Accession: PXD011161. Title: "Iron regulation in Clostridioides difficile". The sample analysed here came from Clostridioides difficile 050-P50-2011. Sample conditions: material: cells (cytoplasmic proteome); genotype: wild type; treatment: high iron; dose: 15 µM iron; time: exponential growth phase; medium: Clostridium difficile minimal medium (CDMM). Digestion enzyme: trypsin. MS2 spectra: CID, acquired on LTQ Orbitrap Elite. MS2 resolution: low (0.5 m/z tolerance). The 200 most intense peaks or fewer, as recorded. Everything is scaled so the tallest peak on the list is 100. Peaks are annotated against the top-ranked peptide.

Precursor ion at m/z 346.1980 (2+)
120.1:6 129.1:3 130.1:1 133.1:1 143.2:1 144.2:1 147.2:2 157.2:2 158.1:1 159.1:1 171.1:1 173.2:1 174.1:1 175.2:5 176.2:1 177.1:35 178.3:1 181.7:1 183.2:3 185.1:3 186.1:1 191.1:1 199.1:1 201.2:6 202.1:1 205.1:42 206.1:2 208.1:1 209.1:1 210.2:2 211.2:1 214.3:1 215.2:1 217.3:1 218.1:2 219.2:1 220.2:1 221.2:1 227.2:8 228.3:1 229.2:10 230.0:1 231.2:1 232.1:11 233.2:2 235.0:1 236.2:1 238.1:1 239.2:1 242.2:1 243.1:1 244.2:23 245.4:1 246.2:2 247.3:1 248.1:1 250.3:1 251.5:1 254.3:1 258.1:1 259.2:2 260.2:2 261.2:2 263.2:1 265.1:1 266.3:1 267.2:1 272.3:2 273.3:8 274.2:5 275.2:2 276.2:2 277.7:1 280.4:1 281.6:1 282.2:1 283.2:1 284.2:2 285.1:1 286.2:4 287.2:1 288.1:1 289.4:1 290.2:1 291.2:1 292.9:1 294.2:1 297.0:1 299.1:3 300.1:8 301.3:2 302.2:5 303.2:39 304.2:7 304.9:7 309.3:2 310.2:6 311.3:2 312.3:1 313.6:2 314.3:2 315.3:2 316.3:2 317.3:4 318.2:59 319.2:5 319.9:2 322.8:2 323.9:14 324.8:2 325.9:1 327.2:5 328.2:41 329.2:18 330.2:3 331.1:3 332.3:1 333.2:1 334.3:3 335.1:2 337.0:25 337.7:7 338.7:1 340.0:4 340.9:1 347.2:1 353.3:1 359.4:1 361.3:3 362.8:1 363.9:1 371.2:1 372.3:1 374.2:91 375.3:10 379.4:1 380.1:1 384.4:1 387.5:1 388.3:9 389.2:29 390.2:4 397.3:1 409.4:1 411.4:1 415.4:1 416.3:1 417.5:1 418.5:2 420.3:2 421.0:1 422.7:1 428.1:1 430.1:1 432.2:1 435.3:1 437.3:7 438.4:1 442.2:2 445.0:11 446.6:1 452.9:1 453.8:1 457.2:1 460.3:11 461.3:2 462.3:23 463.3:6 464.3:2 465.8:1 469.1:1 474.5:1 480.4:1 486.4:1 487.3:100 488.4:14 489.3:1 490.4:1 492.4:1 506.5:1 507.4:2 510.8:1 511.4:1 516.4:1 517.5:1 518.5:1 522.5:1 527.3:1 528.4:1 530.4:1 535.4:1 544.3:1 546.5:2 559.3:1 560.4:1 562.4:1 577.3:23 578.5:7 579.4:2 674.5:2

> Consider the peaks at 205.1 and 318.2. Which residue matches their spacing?
The observed gap, 113.1, agrees with the residue mass of leucine or isoleucine (L/I), 113.1.

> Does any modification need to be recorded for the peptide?
Nope.

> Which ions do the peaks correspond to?
y1	175.2
y2	232.1
y3	303.2
y4	374.2
y5	487.3
y5^2+	244.2
b2	205.1
b3	318.2
b4	389.2
b5	460.3
y3-17	286.2
b3-18	300.1
a2	177.1
F immonium	120.1
y4 iso1	375.3
b4 iso1	390.2
b5 iso1	461.3
y5 iso1	488.4

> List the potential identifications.
GFLAAGR, firm, 99%

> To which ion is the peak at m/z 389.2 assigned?
At m/z 389.2 the ion is b4, which denotes the first 4 residues (GFLA), charge 1+.